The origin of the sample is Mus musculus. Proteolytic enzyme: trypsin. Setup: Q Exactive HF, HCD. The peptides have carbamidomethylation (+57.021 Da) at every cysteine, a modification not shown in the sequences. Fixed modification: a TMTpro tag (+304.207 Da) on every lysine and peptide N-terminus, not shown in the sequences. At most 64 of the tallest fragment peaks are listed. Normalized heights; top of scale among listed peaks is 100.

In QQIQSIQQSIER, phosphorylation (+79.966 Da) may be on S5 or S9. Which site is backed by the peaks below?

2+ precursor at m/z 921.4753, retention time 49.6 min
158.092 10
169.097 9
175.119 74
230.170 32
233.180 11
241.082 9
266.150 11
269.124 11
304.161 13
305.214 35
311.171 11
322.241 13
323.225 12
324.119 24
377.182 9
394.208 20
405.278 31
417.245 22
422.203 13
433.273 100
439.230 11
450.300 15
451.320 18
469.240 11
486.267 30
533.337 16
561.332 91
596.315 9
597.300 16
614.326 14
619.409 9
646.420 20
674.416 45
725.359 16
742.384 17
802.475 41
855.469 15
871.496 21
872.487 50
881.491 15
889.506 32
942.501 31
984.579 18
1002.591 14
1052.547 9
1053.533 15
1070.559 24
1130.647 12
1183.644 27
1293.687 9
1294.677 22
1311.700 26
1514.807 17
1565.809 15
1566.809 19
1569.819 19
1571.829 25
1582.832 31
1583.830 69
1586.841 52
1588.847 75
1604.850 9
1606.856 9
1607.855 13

Placement on S9 fits b5 at 889.506, b6 at 1002.591 and b7 at 1130.647; placement on S5 does not. The residue carrying it is S9: QQIQSIQQS[Phospho]IER.

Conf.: 0.99
Peaks accounted for: 158.092 y1-NH3, 175.119 y1, 304.161 y2, 305.214 tag ion, 405.278 a1, 417.245 y3, 433.273 b1, 486.267 y4-H3PO4, 533.337 a2, 561.332 b2, 614.326 y5-H3PO4, 646.420 a3, 674.416 b3, 742.384 y6-H3PO4, 802.475 b4, 855.469 y7-H3PO4, 871.496 b5-H2O, 872.487 precursor-H3PO4++, 889.506 b5, 942.501 y8-H3PO4, 984.579 b6-H2O, 1002.591 b6, 1070.559 y9-H3PO4, 1130.647 b7, 1183.644 y10-H3PO4, 1311.700 y11-H3PO4